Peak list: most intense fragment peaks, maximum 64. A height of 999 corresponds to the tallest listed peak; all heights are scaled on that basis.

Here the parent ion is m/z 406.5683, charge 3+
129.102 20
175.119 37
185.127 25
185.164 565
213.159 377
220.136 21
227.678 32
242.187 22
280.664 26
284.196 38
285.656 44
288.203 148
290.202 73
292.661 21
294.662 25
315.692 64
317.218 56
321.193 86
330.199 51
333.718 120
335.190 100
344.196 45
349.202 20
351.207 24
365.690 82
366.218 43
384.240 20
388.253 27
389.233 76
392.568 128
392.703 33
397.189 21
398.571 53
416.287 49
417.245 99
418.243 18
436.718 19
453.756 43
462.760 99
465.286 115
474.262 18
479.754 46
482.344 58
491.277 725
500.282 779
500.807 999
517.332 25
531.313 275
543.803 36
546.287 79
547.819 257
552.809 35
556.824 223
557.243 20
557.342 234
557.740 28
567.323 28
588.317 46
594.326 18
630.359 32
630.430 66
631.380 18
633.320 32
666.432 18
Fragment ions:
317.218  y3
416.287  y4
531.313  y5
315.692  y6^2
366.218  y7^2
552.809  y11^2
242.187  b2
588.317  b6
294.662  b6^2
344.196  b7^2
479.754  b10^2
129.102  y1-H2O
543.803  y11-H2O^2
285.656  b6-H2O^2
335.190  b7-H2O^2
392.703  b8-H2O^2
Shortlist:
1) IKGGMTVDVGLK (confidence 0.90)
PTMs: none
Chemical formula: C53H96N14O16S
Calculated mass: 1216.6849 Da
Precursor mass error: -1.5 ppm
Matched intensity: 13%
Bond coverage: 8 of 11

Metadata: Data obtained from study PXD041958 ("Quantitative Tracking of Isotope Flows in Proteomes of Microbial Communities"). Chemoautotrophic acid mine drainage biofilms grown in laboratory bioreactors with (15NH4)2SO4 as nitrogen source; whole-cell protein extract digested and analysed by LC-MS/MS on an LTQ Orbitrap Velos with Orbitrap MS2. Conditions of this sample: organism: acid mine drainage microbial community; material: biofilm; time: time point 0; setting: laboratory bioreactor, 40 °C, aerobic. Proteins were cut into peptides with trypsin. Spectra were recorded on LTQ Orbitrap Velos using CID fragmentation.